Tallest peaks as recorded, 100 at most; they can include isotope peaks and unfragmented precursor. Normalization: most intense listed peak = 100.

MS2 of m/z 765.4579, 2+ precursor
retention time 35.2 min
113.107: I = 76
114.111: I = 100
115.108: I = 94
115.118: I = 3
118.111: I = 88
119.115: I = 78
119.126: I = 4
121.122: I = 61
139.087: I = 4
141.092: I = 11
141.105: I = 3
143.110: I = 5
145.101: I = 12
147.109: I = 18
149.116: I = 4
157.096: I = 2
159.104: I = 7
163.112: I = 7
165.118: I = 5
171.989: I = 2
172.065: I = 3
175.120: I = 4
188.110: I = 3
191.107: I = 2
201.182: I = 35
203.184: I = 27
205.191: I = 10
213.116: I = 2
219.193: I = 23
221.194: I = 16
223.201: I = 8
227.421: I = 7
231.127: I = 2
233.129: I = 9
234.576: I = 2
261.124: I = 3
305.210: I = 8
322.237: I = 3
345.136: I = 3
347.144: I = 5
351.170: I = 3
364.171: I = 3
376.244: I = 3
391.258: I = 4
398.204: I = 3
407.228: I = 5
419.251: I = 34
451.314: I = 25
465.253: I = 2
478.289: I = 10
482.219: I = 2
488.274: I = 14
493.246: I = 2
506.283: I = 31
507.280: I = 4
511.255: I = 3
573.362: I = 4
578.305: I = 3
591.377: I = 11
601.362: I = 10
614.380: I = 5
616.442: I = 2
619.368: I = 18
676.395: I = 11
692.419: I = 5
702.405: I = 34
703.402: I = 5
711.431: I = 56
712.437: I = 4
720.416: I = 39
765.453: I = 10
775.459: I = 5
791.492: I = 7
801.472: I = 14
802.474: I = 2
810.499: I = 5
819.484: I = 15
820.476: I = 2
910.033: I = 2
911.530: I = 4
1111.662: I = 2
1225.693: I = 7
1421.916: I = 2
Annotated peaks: tag reporter (113.107); tag reporter (114.111); tag reporter (115.108); tag reporter (115.118); tag reporter (118.111); tag reporter (119.115); tag reporter (121.122); int PY-28 (233.129); int PY (261.124); tag ion (305.210); a1 (391.258); b1 (419.251); y1 (451.314); a2 (478.289); b2-18 (488.274); b2 (506.283); a3 (591.377); b3-18 (601.362); y2 (614.380); b3 (619.368); a4 (692.419); b4-18 (702.405); b4-18 isotope (703.402); y3 (711.431); y3 isotope (712.437); b4 (720.416); precursor^2 (765.453); a5 (791.492); b5-18 (801.472); b5-18 isotope (802.474); y4 (810.499); b5 (819.484); y7 (1111.662)
Rank 1: (itraq8)-NSITVPYK(itraq8)
Estimated probability: 0.99
Mods: an iTRAQ 8-plex tag on the N-terminus and an iTRAQ 8-plex tag on K8
Error: -4.1 ppm
Intensity explained: 74%
Backbone bonds with an ion: 7 of 7
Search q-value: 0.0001
Observed mass: 1528.901 Da

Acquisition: The sample material stems from Capra hircus. Sample conditions: strain: Anhui white goat; material: ovary; itraq mix: prepubertal and pubertal ovaries. Digestion: trypsin. Instrument used: Q Exactive HF.